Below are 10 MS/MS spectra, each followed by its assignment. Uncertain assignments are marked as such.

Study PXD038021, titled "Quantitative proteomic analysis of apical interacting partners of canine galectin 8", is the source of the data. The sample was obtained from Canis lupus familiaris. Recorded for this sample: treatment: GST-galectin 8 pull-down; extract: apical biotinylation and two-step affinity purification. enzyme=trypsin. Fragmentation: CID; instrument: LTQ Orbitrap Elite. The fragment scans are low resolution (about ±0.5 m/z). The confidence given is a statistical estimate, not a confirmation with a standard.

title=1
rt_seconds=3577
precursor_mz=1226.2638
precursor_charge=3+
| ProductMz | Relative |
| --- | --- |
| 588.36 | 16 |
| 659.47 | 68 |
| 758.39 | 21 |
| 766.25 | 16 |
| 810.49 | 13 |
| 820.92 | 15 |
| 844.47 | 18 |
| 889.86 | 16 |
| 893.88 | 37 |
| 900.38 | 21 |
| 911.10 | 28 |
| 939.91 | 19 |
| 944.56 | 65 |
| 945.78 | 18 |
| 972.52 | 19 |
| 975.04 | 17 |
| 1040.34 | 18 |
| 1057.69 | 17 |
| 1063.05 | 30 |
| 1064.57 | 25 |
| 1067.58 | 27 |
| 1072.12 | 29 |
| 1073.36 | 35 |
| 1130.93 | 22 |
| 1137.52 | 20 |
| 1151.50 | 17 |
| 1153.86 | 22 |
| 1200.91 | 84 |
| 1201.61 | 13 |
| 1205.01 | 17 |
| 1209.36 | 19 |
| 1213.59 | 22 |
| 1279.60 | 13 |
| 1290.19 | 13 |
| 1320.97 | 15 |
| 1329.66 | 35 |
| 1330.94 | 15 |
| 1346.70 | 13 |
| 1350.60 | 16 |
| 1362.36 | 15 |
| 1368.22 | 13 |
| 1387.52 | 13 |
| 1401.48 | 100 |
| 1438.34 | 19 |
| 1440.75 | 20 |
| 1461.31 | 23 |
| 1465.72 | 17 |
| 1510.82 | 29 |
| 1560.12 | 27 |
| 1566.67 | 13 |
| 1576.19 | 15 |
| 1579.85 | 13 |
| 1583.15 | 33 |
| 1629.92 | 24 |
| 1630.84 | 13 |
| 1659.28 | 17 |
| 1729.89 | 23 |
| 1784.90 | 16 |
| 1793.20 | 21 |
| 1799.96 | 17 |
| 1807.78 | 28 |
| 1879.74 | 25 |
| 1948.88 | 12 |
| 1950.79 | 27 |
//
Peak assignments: no ion series assigned
Assignment: no peptide assigned

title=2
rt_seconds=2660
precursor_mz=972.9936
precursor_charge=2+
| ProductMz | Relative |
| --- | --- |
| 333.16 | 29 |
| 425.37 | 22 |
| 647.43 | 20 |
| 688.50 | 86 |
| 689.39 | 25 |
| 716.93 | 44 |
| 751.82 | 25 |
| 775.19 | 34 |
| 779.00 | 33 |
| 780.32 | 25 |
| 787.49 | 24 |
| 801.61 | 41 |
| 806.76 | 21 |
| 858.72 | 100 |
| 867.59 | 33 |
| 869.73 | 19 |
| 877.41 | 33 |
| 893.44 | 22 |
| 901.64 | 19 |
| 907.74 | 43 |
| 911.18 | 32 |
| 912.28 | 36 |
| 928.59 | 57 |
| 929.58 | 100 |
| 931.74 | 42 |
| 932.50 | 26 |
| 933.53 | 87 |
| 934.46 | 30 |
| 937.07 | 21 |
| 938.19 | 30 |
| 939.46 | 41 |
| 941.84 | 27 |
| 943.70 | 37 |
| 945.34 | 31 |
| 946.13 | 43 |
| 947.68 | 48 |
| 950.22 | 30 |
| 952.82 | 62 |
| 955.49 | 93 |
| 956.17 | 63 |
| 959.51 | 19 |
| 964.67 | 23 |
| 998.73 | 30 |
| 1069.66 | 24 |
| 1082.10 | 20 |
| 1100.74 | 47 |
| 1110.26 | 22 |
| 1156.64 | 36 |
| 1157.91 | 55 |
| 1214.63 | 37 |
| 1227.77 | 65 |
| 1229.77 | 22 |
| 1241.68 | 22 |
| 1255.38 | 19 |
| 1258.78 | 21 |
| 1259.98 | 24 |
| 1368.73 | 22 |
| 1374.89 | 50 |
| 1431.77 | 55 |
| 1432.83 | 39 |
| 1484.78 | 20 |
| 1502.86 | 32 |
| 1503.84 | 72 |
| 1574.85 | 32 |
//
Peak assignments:
| m/z | ion |
|---|---|
| 333.16 | y3 |
| 688.50 | y7 |
| 801.61 | y8 |
| 858.72 | y9 |
| 929.58 | y10 |
| 1156.64 | y13 |
| 1227.77 | y14 |
| 1374.89 | y15 |
| 1431.77 | y16 |
| 1502.86 | y17 |
| 787.49 | y18++ |
| 1484.78 | b19 |
| 425.37 | b6-H2O |
| 1069.66 | b14-H2O |
| 1229.77 | a16 |
| 689.39 | y7 iso1 |
| 1432.83 | y16 iso1 |
Assignment: GSGGLAAGM(ox)AGGLAGIGGIQGEK
Confidence in the match: 99%
Theoretical neutral mass: 1943.9735 Da | Precursor mass error: -0.4 ppm

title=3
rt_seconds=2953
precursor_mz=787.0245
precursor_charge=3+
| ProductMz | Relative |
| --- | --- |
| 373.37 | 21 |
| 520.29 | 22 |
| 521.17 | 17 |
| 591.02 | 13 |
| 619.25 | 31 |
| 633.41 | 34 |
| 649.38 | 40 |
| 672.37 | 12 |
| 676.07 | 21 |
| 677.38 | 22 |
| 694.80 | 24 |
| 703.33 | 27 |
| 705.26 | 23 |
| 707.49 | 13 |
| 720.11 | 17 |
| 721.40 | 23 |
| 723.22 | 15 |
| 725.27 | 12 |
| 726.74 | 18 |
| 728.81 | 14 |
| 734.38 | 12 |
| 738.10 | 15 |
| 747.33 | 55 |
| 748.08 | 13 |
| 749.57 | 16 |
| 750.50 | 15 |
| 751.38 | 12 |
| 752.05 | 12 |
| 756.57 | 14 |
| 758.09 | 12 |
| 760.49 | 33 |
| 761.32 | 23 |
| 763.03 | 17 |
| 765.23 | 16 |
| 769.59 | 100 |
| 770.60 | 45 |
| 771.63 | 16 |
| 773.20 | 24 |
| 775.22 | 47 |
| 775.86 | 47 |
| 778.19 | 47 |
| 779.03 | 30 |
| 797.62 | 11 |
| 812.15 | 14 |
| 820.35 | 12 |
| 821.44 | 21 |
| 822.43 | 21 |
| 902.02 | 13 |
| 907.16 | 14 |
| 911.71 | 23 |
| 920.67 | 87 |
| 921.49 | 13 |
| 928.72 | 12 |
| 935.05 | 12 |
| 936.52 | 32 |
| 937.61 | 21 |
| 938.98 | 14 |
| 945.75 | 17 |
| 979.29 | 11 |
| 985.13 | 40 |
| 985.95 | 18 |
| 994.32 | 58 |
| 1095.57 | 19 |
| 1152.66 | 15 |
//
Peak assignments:
| m/z | ion |
|---|---|
| 373.37 | y3 |
| 520.29 | y4 |
| 649.38 | y5 |
| 821.44 | y7 |
| 936.52 | y8 |
| 769.59 | y14++ |
| 822.43 | b6 |
| 1152.66 | b9 |
| 633.41 | b10++ |
| 820.35 | b14++ |
| 920.67 | b16++ |
| 994.32 | b17++ |
| 985.13 | b17-H2O++ |
| 703.33 | y6-NH3 or b12-H2O++ |
| 937.61 | y8 iso1 |
Assignment: FHC(pam)ISYSQDLSADTAEFPEK
Confidence in the match: 25%

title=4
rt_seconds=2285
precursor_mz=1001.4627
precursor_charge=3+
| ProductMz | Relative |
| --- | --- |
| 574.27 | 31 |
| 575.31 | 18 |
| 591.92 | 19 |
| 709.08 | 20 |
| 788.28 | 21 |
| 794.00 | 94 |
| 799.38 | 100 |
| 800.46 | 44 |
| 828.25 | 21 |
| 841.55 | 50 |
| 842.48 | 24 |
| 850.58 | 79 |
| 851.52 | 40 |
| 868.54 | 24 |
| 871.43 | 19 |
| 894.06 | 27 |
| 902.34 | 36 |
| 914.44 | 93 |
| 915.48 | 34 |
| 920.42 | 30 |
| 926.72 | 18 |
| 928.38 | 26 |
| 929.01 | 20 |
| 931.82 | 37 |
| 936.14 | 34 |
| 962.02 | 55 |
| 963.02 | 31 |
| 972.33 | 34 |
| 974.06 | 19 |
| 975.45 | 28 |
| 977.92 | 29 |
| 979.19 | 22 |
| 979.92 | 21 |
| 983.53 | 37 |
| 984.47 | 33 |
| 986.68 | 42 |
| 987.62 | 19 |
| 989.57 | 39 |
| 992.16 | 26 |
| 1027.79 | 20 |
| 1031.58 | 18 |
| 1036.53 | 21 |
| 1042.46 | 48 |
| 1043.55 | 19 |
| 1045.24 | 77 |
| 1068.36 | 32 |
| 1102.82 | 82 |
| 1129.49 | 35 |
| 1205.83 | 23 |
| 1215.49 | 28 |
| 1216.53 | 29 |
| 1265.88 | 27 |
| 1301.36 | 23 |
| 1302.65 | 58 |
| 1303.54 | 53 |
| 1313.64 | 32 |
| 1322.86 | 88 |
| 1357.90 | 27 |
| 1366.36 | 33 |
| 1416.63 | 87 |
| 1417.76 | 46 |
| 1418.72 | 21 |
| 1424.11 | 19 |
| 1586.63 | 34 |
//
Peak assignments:
| m/z | ion |
|---|---|
| 574.27 | y5 |
| 799.38 | y7 |
| 914.44 | y8 |
| 1042.46 | y9 |
| 1129.49 | y10 |
| 1216.53 | y11 |
| 1303.54 | y12 |
| 1586.63 | y15 |
| 794.00 | y15++ |
| 936.14 | y18++ |
| 986.68 | y19++ |
| 1068.36 | y20++ |
| 868.54 | b9 |
| 1031.58 | b10 |
| 1302.65 | b13 |
| 1416.63 | b14 |
| 709.08 | b14++ |
| 850.58 | b17++ |
| 894.06 | b18++ |
| 1045.24 | b21++ |
| 1102.82 | b22++ |
| 1215.49 | b24++ |
| 1265.88 | b25++ |
| 1322.86 | b26++ |
| 1366.36 | b27++ |
| 928.38 | b19-H2O++ |
| 977.92 | y19-NH3++ or y19-H2O++ |
| 800.46 | y7 iso1 |
| 915.48 | y8 iso1 |
| 1043.55 | y9 iso1 |
| 1417.76 | b14 iso1 |
Assignment: SSTAN(deam)GHVIYTAVNPDASSSQDPQTNSPR
Confidence in the match: 80%

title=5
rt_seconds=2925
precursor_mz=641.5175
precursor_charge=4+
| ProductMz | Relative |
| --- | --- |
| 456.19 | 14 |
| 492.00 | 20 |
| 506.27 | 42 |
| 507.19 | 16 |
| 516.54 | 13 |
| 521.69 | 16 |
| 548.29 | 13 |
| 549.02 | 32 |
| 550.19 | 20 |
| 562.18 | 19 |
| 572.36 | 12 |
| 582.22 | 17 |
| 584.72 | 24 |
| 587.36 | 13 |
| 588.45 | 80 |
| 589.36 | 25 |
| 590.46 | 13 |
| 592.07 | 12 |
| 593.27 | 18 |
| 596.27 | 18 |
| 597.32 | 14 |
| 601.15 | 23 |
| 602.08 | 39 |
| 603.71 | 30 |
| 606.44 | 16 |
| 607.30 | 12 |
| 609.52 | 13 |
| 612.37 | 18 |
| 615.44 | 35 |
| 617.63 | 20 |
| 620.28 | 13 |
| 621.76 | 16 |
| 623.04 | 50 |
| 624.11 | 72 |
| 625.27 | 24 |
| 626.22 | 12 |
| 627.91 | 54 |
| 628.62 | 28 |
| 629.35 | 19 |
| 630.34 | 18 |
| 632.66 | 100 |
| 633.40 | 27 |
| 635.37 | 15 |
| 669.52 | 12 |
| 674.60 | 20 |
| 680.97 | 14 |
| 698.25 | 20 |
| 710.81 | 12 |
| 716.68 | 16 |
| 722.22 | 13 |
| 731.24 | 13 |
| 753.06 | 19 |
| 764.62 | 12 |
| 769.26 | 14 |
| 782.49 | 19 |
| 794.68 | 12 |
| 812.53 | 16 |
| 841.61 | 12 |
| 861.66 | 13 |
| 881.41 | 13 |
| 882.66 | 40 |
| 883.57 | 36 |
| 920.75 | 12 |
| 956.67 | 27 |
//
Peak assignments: no ion series assigned
Assignment: no confident match

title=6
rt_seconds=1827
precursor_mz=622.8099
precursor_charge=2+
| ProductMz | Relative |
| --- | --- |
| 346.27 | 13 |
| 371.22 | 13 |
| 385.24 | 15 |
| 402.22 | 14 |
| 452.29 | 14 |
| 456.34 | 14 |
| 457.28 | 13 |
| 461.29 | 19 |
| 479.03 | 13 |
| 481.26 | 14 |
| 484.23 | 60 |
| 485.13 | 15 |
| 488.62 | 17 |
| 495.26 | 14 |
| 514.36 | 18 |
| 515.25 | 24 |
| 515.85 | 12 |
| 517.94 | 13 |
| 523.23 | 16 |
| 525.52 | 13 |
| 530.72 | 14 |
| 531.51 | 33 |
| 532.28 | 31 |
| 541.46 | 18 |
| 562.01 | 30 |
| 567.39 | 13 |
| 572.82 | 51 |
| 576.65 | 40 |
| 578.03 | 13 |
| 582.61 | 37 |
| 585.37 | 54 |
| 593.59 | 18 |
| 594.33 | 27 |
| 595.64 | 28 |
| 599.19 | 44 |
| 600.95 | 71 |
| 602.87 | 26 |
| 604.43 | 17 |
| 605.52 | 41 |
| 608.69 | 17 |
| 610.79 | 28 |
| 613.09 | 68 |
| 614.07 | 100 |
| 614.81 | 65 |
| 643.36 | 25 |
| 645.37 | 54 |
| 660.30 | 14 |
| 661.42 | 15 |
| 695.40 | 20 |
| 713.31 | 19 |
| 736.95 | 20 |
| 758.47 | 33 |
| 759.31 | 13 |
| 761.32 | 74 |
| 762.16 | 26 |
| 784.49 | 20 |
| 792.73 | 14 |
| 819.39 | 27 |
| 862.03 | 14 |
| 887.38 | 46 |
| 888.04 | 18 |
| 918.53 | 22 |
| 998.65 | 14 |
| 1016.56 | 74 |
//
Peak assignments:
| m/z | ion |
|---|---|
| 461.29 | y4 |
| 660.30 | y6 |
| 761.32 | y7 |
| 385.24 | b4 |
| 484.23 | b5 |
| 585.37 | b6 |
| 713.31 | b7 |
| 784.49 | b8 |
| 515.25 | y5-NH3 |
| 567.39 | b6-H2O |
| 695.40 | b7-H2O |
| 456.34 | a5 |
| 614.07 | prec-H2O++ |
| 485.13 | b5 iso1 |
| 762.16 | y7 iso1 |
Assignment: LEAAVTQAEQQG
Confidence in the match: 70%

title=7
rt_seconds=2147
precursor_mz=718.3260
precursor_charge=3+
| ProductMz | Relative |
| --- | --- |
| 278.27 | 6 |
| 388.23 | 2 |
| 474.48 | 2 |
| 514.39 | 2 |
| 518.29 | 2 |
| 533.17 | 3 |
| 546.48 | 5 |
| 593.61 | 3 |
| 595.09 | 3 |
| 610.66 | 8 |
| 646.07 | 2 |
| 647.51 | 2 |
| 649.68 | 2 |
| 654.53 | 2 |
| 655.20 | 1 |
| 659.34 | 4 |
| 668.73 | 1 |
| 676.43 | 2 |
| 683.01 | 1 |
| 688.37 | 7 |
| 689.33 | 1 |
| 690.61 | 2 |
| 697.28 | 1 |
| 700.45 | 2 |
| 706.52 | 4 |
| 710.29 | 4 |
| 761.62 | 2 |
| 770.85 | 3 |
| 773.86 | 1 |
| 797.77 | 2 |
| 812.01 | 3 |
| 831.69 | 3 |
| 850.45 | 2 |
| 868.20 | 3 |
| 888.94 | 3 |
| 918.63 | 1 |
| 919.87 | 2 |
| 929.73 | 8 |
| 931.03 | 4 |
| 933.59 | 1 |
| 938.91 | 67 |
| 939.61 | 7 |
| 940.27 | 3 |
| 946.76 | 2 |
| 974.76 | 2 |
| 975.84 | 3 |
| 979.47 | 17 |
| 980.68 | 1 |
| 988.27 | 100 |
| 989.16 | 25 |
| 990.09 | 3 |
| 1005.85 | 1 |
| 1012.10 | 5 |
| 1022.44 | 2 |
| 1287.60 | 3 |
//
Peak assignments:
| m/z | ion |
|---|---|
| 946.76 | y17++ |
| 1012.10 | y18++ |
| 710.29 | b12++ |
| 659.34 | y6-NH3 |
| 931.03 | b17-H2O++ |
Assignment: EMLQC(cam)LSLEGEEGADSEVR via the M+1 peak
Confidence in the match: 75%

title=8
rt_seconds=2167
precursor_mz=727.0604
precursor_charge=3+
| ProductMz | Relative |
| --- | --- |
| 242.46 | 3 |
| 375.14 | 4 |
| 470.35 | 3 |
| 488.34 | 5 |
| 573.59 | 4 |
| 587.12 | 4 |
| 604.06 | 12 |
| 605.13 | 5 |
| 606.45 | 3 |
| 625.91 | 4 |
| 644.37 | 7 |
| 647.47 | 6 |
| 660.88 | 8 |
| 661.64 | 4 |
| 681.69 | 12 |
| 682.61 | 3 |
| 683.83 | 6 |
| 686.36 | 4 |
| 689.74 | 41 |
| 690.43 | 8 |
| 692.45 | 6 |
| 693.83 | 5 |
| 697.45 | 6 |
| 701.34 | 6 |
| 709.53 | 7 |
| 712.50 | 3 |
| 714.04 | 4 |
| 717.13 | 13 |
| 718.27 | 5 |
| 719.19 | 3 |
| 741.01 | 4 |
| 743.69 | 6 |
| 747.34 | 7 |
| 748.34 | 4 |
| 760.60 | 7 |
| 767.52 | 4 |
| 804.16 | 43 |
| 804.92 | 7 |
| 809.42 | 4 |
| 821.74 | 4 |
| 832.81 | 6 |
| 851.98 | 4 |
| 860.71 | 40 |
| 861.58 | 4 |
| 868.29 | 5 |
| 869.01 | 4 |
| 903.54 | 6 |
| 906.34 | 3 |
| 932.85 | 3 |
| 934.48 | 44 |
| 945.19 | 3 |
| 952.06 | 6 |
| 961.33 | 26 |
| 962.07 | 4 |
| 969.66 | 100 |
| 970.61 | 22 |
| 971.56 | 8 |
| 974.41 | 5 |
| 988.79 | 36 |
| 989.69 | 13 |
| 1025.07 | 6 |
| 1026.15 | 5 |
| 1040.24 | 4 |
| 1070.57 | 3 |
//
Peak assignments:
| m/z | ion |
|---|---|
| 604.06 | y11++ |
| 717.13 | y13++ |
| 760.60 | y14++ |
| 804.16 | y15++ |
| 860.71 | y16++ |
| 969.66 | y18++ |
| 689.74 | y19+++ |
| 573.59 | b5 |
| 988.79 | b18++ |
Assignment: LKAFLSSPEHVNRPINGN(deam)GK
Confidence in the match: 35%
Could also be: LKAFLSSPEHVNRPIN(deam)GNGK - 35%; LKAFLSSPEHVN(deam)RPINGNGK - 15%

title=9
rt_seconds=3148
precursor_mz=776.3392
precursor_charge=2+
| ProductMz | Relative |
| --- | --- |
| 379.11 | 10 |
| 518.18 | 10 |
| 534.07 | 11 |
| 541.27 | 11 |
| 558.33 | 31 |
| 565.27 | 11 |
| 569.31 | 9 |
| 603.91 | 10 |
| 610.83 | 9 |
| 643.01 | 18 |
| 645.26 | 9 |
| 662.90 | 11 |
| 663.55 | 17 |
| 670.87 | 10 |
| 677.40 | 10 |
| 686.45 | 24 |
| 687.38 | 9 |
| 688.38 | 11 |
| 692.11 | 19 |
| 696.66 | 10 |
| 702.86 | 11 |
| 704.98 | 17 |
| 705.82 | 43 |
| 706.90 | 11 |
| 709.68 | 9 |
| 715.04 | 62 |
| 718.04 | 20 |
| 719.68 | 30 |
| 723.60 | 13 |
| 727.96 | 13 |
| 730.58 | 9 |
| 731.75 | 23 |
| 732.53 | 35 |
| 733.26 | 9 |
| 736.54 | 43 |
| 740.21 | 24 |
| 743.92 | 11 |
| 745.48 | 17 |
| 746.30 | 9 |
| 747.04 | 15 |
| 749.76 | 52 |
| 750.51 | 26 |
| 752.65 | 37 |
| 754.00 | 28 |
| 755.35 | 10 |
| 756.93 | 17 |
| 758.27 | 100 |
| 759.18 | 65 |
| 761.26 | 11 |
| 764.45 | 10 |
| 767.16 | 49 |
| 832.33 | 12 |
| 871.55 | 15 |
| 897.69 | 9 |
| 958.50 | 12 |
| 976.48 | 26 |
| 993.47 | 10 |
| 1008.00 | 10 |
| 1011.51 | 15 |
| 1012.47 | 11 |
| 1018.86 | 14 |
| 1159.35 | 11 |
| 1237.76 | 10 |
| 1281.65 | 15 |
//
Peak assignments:
| m/z | ion |
|---|---|
| 541.27 | y6 |
| 688.38 | y7 |
| 745.48 | y8 |
| 976.48 | y11 |
| 1237.76 | y14 |
| 663.55 | b8 |
| 1011.51 | b12 |
| 958.50 | y11-H2O |
| 558.33 | b7-H2O |
| 732.53 | b9-H2O |
| 1281.65 | b16-H2O |
| 767.16 | prec-H2O++ |
| 746.30 | y8 iso1 |
| 1012.47 | b12 iso1 |
Assignment: GSIGGGFSSGGFSGGSFS
Confidence in the match: 45%
Could also be: GSLGGGFSSGGFSGGSFS - 45%

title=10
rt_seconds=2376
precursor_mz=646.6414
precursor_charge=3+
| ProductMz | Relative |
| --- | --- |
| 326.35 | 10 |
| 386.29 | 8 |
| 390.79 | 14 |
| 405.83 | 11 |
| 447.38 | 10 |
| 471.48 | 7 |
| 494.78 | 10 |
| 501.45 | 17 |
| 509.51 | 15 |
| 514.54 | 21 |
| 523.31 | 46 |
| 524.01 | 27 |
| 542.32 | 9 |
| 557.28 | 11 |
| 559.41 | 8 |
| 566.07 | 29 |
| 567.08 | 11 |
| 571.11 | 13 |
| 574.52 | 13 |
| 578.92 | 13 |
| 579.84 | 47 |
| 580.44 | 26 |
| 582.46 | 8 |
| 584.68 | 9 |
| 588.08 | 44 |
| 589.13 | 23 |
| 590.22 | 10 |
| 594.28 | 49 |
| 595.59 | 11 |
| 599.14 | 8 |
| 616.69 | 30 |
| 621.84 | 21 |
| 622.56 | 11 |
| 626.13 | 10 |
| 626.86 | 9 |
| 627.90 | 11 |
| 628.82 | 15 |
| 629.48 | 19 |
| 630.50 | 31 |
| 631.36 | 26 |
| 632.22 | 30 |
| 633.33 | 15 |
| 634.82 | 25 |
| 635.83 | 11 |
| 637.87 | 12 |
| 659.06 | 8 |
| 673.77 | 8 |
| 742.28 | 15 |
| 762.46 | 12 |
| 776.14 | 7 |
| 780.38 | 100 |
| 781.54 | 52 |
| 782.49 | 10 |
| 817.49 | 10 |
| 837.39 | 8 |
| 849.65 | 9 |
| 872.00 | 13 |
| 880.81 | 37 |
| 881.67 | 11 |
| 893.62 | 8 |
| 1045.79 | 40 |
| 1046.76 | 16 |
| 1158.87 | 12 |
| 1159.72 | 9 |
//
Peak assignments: no ion series assigned
Assignment: none found